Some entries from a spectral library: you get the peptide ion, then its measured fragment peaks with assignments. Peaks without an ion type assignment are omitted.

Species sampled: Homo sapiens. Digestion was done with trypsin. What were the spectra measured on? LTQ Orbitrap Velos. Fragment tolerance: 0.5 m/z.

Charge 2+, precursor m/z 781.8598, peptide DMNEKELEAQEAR
• 246.2, 7 y2
• 375.1, 7 y3
• 490.1, 16 b4
• 491.2, 4 b4 isotope
• 503.1, 13 y4
• 537.3, 12 y9^2+
• 574.3, 44 y5
• 575.2, 4 y5 isotope
• 592.9, 10 y10-H2O^2+
• 601.8, 4 y10^2+
• 618.3, 4 b5
• 658.9, 31 y11^2+
• 703.3, 36 y6
• 704.3, 8 y6 isotope
• 724.5, 100 y12^2+
• 729.3, 15 b6-H2O
• 747.2, 13 b6
• 748.4, 8 b6 isotope
• 772.8, 17 p-H2O^2+
• 816.3, 50 y7
• 860.3, 5 b7
• 927.4, 9 y8-H2O
• 928.6, 5 y8-H2O isotope
• 945.4, 60 y8
• 946.5, 13 y8 isotope
• 989.4, 11 b8
• 1073.5, 43 y9
• 1074.5, 4 y9 isotope
• 1188.4, 5 b10
• 1202.7, 6 y10
Estimated confidence: 99%

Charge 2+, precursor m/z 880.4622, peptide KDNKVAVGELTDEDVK
• 486.2, 16 b4
• 490.2, 37 y4
• 585.3, 11 b5
• 755.3, 56 b7
• 756.5, 10 b7 isotope
• 757.9, 32 b14^2+
• 759.0, 52 y14^2+
• 807.3, 65 b15^2+ or y15-H2O^2+
• 816.3, 75 y15^2+
• 819.2, 29 y7
• 871.5, 31 p-H2O^2+
• 941.3, 9 b9
• 948.3, 12 y8
• 1005.3, 100 y9
• 1006.3, 32 y9 isotope
• 1104.4, 35 y10
• 1105.5, 9 y10 isotope
• 1155.6, 9 b11
• 1157.4, 10 y11-H2O
• 1175.4, 96 y11
• 1176.5, 27 y11 isotope
• 1270.4, 75 b12
• 1271.6, 20 b12 isotope
• 1274.5, 52 y12
• 1275.7, 15 y12 isotope
• 1496.5, 15 b14-H2O
• 1497.6, 14 b14-H2O isotope
• 1498.6, 22 y14-H2O
• 1514.5, 98 b14
• 1613.7, 10 b15
Estimated confidence: 99%